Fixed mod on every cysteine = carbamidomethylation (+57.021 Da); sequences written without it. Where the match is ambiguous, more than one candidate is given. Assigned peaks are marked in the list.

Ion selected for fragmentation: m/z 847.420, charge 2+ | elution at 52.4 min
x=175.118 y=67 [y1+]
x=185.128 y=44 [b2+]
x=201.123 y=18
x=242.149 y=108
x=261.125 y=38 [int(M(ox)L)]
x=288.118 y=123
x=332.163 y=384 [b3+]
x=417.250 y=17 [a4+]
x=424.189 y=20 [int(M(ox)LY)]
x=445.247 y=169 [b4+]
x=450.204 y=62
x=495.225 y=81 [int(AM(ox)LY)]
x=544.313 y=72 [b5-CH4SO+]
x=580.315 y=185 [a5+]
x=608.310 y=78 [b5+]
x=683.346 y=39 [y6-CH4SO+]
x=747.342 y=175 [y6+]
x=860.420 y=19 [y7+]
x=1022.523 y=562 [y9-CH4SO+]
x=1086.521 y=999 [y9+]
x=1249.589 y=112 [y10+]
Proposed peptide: LAM(ox)LYPEIPEM(ox)QAR
Reliability: very high, 99%
Mods: oxidation on M3 and oxidation on M11
Molecular formula: C74H120N18O23S2
Matched intensity: 91%
Bond coverage: 7 of 13
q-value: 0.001
Order not fixed by the main ion series: L1-A2, P6-E7, P9-A13

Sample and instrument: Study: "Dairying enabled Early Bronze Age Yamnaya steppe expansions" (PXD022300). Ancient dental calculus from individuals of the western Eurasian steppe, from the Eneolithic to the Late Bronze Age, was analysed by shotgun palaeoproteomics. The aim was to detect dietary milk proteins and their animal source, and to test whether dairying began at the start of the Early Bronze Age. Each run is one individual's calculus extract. Conditions of this sample: organism: Homo sapiens; material: dental calculus (ancient). Proteolysis was carried out with trypsin. Spectra were acquired on Q Exactive HF.